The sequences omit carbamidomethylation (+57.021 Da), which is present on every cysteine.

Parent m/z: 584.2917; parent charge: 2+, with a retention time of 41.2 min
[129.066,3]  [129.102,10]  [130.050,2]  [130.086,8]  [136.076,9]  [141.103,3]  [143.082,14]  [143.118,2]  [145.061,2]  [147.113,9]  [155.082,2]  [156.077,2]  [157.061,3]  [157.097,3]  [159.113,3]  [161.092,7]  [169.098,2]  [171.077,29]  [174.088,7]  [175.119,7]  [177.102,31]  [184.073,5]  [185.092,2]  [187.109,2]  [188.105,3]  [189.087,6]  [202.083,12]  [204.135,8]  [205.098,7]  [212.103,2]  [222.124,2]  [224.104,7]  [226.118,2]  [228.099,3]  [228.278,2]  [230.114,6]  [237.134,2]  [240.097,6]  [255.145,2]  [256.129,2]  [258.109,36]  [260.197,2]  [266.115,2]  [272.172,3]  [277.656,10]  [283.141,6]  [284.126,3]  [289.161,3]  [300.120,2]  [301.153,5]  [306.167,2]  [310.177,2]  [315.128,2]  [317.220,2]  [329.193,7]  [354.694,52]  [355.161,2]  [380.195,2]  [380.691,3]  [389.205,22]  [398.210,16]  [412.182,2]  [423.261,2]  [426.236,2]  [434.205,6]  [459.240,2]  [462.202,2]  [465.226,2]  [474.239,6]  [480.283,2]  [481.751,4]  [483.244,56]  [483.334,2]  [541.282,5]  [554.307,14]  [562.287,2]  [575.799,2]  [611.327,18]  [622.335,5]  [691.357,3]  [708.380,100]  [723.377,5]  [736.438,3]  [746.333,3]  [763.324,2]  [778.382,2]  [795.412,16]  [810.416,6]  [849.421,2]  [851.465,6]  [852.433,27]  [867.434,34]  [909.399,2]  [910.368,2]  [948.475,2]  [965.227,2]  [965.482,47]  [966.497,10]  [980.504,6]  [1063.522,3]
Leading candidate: NSVGSTGYLNR
ID confidence: probable
Elemental formula: C48H78N16O18; Explained intensity: 14%; Bonds covered: 7 of 10; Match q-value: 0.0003; Organism: Bombyx mori; Observed mass: 1166.569 Da
Peak annotations:
175.119  y1
289.161  y2
622.335  y5
723.377  y6
810.416  y7
867.434  y8
966.497  y9
202.083  b2
301.153  b3
849.421  y8-H2O
948.475  y9-H2O
184.073  b2-H2O
283.141  b3-H2O
284.126  b3-NH3
174.088  a2
136.076  immonium Y

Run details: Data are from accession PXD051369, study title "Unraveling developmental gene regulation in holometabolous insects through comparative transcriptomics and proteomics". Derived from Bombyx mori. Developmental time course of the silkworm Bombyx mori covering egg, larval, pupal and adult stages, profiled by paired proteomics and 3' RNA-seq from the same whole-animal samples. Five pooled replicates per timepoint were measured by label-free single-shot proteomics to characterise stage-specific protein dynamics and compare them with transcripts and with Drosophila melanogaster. Experimental condition: material: whole animal; time: pupa, day 3 post-pupation; stage: pupa. Proteins were proteolysed with trypsin. Fragment spectra were generated by HCD and measured on Orbitrap Exploris 480.